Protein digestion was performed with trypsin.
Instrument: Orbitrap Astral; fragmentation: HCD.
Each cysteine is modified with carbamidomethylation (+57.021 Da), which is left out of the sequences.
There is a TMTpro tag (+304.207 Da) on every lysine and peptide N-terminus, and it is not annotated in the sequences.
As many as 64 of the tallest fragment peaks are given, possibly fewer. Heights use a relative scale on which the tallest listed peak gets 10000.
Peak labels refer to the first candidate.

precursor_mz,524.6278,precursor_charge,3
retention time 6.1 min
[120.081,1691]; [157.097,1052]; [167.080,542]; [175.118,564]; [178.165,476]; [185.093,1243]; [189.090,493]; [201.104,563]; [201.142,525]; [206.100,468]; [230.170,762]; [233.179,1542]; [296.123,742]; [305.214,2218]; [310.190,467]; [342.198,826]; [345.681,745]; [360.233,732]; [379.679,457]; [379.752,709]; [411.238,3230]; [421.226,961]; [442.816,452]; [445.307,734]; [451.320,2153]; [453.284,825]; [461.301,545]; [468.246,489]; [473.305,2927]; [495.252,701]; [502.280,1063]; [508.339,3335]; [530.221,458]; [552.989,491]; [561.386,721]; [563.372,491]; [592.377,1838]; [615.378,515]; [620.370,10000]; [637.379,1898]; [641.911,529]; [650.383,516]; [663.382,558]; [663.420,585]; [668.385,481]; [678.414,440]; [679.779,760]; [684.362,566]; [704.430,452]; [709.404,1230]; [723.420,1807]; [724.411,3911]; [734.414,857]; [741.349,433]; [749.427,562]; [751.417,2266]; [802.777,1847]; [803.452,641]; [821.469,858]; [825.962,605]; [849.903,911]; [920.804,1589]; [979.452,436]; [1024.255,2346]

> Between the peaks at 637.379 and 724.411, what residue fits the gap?
Difference 87.032, in line with serine (S) (residue mass 87.032).

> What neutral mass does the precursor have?
A neutral mass of 1570.862 Da follows from (m/z − 1.00728) × 3.

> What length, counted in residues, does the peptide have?
The peptide is 9 residues long.

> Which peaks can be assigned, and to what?
120.081 = F immonium; 157.097 = int(PS-CO); 167.080 = int(PS-H2O); 185.093 = int(PS); 305.214 = cleaved tag; 310.190 = y3-H2O(2+); 411.238 = y5(2+); 445.307 = a2; 451.320 = y1; 468.246 = y6-NH3(2+); 473.305 = b2; 508.339 = y2; 592.377 = a3; 620.370 = b3; 637.379 = y3; 723.420 = a4; 724.411 = y4; 751.417 = b4; 803.452 = y5-H2O; 821.469 = y5

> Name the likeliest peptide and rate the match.
1. PAFMPSEGK - 0.99

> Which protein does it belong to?
Alpha-actinin-2 (ACTN2, P35609), residues 358 to 366 (other genes whose proteins hold it: 2).

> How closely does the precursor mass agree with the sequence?
Referenced to the computed m/z of 524.6298, the error is -3.7 ppm.